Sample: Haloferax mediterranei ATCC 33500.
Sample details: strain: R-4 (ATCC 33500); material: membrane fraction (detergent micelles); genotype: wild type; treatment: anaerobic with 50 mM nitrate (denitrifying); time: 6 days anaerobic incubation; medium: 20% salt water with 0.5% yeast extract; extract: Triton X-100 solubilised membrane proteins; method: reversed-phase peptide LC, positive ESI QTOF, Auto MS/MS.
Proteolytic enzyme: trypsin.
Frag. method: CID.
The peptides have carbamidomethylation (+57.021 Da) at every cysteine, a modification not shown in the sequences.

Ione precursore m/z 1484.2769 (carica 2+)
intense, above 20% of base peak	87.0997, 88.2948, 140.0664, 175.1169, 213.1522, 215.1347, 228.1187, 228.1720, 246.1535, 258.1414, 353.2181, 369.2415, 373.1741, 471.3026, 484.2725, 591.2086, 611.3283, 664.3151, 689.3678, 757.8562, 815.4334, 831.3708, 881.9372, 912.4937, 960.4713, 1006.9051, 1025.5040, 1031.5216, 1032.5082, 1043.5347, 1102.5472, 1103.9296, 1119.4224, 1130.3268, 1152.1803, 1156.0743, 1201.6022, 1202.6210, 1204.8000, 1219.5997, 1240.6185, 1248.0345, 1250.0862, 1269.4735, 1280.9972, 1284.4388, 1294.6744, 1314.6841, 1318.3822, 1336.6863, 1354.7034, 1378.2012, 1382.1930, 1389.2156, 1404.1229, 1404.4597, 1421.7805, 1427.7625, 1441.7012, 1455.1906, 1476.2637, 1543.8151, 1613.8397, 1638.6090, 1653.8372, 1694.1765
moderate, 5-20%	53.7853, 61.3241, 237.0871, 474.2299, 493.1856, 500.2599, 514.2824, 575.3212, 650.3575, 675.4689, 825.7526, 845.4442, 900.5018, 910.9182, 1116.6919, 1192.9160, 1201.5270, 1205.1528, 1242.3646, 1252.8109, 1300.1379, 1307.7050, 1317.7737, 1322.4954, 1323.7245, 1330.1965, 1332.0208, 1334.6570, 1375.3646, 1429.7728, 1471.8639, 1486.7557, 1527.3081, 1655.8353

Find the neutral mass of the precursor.
Neutral mass: 2966.539 Da; formula: (m/z − 1.00728) × 2.

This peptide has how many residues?
Its length is 29 residues.

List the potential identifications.
IVGVTTDELDPITADIIVAADGVNSELAR
Confidence: 99%

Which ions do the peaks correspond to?
175.1169 y1 +R
246.1535 y2 +A
575.3212 y5 +SEL
689.3678 y6 +N
845.4442 y8 +GV
960.4713 y9 +D
1031.5216 y10 +A
1102.5472 y11 +A
1201.6022 y12 +V
1314.6841 y13 +I
1427.7625 y14 +I
1613.8397 y16 +AD
1300.1379 y25++
1378.2012 y27++ +GV
1043.5347 b10
1354.7034 b13 +PIT
1653.8372 b16 +ADI
1240.6185 y24-H2O++
1025.5040 b10-H2O
1336.6863 b13-H2O
258.1414 internal-GVT

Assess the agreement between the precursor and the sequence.
theoretical_mz=1484.2797; error=-1.9 ppm.